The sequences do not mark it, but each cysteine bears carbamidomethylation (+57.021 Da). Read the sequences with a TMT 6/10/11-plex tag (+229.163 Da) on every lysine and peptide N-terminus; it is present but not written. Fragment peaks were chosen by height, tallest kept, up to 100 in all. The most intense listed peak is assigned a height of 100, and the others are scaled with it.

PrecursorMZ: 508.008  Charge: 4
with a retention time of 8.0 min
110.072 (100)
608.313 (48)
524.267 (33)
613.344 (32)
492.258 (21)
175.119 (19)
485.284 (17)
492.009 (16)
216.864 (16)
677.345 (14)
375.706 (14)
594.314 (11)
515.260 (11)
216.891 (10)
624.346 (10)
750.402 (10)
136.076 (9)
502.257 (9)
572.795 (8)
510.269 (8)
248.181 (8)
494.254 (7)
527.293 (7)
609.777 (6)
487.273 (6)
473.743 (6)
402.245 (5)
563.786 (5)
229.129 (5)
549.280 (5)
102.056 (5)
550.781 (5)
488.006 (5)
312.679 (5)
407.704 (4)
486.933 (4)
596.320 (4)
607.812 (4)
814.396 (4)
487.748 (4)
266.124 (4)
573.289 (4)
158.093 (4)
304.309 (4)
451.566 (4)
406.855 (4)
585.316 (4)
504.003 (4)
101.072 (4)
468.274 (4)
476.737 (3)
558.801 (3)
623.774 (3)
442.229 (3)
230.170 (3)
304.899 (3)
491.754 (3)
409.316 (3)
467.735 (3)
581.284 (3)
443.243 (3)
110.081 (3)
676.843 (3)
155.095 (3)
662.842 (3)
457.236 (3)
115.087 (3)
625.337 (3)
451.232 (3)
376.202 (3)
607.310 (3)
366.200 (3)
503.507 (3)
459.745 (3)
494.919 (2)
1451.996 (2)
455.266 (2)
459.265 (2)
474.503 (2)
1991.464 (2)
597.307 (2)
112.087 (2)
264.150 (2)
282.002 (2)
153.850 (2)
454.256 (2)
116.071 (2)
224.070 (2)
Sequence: SREEASGTPAHQM[+15.9949]NLR, probability 99%
Monoisotopic mass: 2028.0010 Da
Explained intensity: 64%
Bonds covered: 10 of 15
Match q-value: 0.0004
Source protein: FERM domain containing kindlin 2 (Fermt2, A0A8I6G699)
Position in protein: 656-671
Organism: Rattus norvegicus
Order not fixed by the main ion series: S1-E4, A5-G7
Assigned peaks: [(110.072, "immonium H"), (608.313, "b10++"), (524.267, "b8++"), (613.344, "y5-CH4SO"), (492.258, "precursor-CH4SO++++ M+1"), (175.119, "y1"), (485.284, "y4-CH4SO"), (492.009, "precursor-CH4SO++++"), (677.345, "y5"), (375.706, "y6-CH4SO++"), (515.260, "b8-H2O++"), (750.402, "y6-CH4SO"), (572.795, "b9++"), (494.254, "b12+++"), (473.743, "b7++"), (402.245, "y3"), (563.786, "b9-H2O++"), (549.280, "y4"), (102.056, "immonium E"), (407.704, "y6++"), (814.396, "y6"), (266.124, "HQ internal"), (158.093, "y1-NH3"), (451.566, "b11+++"), (585.316, "b3-NH3"), (101.072, "immonium Q"), (230.170, "tag ion"), (491.754, "y8++"), (581.284, "b14+++"), (676.843, "b11++"), (366.200, "b4++"), (503.507, "precursor-H2O++++"), (112.087, "immonium R-NH3")]

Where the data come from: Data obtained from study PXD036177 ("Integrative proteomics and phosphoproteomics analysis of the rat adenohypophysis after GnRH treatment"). Source organism: Rattus norvegicus. The digesting enzyme was trypsin. The peptide ions were fragmented by HCD; the mass spectrometer was Q Exactive HF.